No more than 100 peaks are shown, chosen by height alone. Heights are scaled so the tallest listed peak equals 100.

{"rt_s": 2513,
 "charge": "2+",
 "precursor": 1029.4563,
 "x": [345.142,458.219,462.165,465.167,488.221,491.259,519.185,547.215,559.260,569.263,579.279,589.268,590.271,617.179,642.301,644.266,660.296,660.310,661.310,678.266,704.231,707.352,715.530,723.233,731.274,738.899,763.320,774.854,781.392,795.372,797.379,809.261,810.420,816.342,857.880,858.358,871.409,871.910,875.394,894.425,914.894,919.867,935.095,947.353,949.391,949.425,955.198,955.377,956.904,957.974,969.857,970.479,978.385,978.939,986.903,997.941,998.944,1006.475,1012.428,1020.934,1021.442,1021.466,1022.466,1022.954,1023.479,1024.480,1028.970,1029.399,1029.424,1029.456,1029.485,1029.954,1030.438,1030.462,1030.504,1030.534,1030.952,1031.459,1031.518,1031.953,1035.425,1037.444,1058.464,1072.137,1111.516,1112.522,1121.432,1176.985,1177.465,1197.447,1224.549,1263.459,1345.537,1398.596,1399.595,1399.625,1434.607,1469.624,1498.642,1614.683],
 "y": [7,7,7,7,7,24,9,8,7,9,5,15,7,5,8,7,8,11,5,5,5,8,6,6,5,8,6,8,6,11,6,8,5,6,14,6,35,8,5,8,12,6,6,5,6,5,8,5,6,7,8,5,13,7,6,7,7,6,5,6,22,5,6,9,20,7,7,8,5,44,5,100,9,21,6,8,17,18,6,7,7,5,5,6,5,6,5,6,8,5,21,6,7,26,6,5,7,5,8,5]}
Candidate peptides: {"TELNMAC(+71.04)NSTQSDTC(+71.04)LGK": "99%"}
Theoretical neutral mass: 2056.8864 Da | Cleavages seen: 9 of 17 | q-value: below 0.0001 | Source protein: Voltage-gated potassium channel KCNC2 (KCNC2, Q96PR1) | Position in protein: 511-528 | Species: Homo sapiens | Precursor neutral mass: 2056.898 Da
Matched peaks: 491.26 -> y4; 707.35 -> y6 +DT; 1023.48 -> y9 +TQS; 1224.55 -> y11 +NS; 1398.60 -> y12 +C(+71.04); 1469.62 -> y13 +A; 857.88 -> y15++ +NM; 978.94 -> y17++ +EL; 458.22 -> b4; 589.27 -> b5 +M; 660.30 -> b6 +A; 1035.43 -> b9 +C(+71.04)NS; 642.30 -> b6-H2O; 816.34 -> b7-H2O; 1020.93 -> precursor-NH3++; 1029.46 -> precursor++; 488.22 -> int(ELNM); 590.27 -> b5 M+1; 1024.48 -> y9 M+1; 1029.95 -> precursor++ M+1; 1030.46 -> precursor++ M+2; 1399.60 -> y12 M+1

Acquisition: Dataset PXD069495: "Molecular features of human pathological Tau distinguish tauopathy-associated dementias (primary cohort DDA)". Source organism: Homo sapiens. Sample details: material: cerebral cortex; clinical group: chronic traumatic encephalopathy; extract: sarkosyl-insoluble fraction. Protease for the digest: trypsin. The instrument in this experiment was timsTOF Pro.